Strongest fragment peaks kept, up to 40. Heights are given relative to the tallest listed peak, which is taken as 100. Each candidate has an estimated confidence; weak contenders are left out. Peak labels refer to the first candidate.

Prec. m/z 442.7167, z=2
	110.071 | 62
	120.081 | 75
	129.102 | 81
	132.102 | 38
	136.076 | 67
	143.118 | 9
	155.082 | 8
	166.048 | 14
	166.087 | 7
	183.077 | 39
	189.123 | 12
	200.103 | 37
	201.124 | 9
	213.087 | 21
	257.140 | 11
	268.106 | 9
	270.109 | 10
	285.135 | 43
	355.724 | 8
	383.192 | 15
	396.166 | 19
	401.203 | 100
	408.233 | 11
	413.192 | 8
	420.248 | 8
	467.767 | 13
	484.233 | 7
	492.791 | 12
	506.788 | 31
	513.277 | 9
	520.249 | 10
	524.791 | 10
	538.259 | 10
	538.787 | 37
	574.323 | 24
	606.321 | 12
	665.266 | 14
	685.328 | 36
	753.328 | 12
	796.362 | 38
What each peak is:
132.102  y1+ +L
189.123  y2+ +G
401.203  y4+ +PD
538.259  y5+ +H
685.328  y6+ +F
200.103  b2+ +AQ
484.233  b4+ +FH
753.328  b7+ +PDG
383.192  y4-H2O+
520.249  y5-H2O+
796.362  y7-NH3+
183.077  b2-NH3+
213.087  internal PD
257.140  internal FH-CO
270.109  internal PDG
285.135  internal FH
413.192  internal QFH
110.071  H immonium
120.081  F immonium
Peptide candidates:
  AQFHPDGL, probability 99%
PTMs: none
Elemental formula: C40H57N11O12
Mass error: +0.0 ppm
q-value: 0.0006
Taxon: Homo sapiens
Residues the ladder does not order: A1-Q2, P5-D6

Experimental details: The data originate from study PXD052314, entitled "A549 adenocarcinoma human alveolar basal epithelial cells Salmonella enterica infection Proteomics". The study covers Escherichia coli and Homo sapiens. Sample conditions: strain: A549; material: cells. Measurement was carried out with no protease digestion. Spectra from Orbitrap Exploris 480, fragmentation method HCD.